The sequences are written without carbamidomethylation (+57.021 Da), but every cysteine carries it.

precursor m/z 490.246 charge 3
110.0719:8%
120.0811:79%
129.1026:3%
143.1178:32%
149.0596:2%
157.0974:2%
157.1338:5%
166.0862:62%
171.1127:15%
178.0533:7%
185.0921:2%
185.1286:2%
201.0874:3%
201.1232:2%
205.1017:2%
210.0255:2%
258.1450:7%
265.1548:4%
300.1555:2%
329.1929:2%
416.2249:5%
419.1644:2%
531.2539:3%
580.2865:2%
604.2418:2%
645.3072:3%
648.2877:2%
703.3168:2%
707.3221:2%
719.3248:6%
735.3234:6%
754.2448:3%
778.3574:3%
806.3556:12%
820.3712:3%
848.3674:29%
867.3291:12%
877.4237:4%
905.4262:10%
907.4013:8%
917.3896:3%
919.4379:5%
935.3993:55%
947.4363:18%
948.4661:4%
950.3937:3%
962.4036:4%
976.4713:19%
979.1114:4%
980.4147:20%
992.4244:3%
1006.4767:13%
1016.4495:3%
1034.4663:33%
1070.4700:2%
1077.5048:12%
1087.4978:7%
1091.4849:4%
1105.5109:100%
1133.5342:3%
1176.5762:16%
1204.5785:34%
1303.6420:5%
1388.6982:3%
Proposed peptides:
- GISPFHEHAEVVF - 99%
Modifications: none; Matched intensity: 59%; Protein: Transthyretin (TTR, P02766); Location: 103-115; Organism: Homo sapiens; Neutral mass: 1467.716 Da
Fragment assignments: Imm-H 110.07, Imm-F 120.08, a2 143.12, internal-SP-CO 157.10, y1 166.09, b2 171.11, internal-SP 185.09, internal-AE 201.09, internal-IS 201.12, b3 258.15, y2 265.15, internal-AEV 300.16, internal-PFHEH 648.29, internal-PFHEHA 719.32, b8 905.43, a9 948.47, b9 976.47, a10 1077.50, b10-H2O 1087.50, b10 1105.51, a11 1176.58, b11 1204.58, b12 1303.64

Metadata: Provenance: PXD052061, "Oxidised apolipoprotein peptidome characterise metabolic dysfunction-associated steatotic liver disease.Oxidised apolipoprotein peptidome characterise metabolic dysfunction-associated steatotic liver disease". In terms of species, the sample is from Homo sapiens. Sample conditions: material: serum. The samples were not digested with a protease. The peptides were measured on Q Exactive.